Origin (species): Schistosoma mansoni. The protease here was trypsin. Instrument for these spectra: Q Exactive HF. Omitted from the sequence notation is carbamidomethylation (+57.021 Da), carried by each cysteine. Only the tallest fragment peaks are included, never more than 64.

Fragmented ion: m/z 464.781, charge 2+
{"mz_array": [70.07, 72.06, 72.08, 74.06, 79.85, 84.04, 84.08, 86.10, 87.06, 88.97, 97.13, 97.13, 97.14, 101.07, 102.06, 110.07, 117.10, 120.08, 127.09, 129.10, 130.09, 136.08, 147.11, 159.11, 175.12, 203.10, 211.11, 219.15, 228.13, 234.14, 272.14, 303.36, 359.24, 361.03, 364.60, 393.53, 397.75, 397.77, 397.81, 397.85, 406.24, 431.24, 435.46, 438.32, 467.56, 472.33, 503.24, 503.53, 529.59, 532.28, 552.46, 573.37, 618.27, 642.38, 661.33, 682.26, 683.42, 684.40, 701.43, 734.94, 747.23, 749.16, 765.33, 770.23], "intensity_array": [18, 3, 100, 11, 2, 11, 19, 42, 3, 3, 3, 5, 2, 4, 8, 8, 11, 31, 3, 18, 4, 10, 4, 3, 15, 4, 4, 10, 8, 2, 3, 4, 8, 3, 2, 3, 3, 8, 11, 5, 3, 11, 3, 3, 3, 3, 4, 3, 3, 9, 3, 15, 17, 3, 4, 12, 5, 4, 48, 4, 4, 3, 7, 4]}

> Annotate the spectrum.
175.12 y1 | 359.24 y3 | 472.33 y4 | 573.37 y5 | 701.43 y6 | 228.13 b2 | 683.42 y6-H2O | 684.40 y6-NH3 | 406.24 y7-H2O++ | 211.11 b2-NH3 | 72.08 imm V | 74.06 imm T | 84.04 imm Q-NH3 | 86.10 imm L/I | 101.07 imm Q

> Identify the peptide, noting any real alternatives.
1) VQQTIAIR (almost certain, 99%)